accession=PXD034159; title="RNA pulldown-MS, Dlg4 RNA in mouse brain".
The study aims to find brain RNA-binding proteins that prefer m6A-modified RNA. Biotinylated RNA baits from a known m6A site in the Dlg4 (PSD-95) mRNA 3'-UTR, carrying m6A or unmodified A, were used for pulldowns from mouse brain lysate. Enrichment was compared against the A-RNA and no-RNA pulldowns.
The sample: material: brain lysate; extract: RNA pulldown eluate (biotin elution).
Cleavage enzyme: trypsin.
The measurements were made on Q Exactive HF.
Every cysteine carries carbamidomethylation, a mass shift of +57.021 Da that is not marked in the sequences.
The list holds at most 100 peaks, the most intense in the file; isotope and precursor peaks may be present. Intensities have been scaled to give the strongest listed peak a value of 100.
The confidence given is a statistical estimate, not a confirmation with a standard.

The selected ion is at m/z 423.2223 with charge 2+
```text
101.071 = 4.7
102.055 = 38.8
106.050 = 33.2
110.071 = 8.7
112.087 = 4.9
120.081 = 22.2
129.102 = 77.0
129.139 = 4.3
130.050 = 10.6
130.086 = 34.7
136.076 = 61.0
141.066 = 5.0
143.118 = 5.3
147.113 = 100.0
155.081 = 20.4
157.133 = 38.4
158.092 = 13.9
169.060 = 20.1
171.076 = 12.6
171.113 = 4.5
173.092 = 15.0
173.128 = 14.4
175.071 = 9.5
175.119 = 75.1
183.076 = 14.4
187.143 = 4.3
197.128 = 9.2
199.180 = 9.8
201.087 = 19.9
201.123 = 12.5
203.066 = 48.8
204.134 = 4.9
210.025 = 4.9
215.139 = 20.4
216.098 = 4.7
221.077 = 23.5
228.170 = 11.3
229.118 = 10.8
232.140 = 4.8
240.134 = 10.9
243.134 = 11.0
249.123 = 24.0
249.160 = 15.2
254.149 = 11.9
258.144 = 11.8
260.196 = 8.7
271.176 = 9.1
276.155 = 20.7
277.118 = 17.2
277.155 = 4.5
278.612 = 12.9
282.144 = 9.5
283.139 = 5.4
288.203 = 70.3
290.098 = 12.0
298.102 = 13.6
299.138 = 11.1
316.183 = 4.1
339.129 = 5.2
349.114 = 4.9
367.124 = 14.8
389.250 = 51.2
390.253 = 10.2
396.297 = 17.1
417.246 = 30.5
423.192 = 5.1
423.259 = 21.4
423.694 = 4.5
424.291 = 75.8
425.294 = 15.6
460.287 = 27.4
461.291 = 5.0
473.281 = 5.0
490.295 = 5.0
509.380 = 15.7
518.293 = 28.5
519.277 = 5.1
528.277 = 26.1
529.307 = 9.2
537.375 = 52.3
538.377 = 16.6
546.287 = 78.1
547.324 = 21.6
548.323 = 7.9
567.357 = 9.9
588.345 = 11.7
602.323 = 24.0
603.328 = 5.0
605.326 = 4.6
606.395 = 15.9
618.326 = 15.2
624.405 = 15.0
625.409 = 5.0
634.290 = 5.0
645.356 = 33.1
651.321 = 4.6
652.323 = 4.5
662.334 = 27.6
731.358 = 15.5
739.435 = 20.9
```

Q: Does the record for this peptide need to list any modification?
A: The answer is no.

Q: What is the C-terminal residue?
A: That is arginine (R).

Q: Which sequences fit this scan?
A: EAVEEIR
Conf.: very strong
Competing matches: none in contention

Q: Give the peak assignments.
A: a1 = 102.06 | immonium R-NH3 = 112.09 | y1-NH3 = 158.09 | a2 = 173.09 | y1 = 175.12 | b2-H2O = 183.08 | b2 = 201.09 | y2-NH3 = 271.18 | b3-H2O = 282.14 | y2 = 288.20 | y3 = 417.25 | y4-H2O = 528.28 | y4 = 546.29 | y5 = 645.36

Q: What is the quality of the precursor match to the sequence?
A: Using the theoretical m/z of 423.2218, one obtains an error of +1.2 ppm.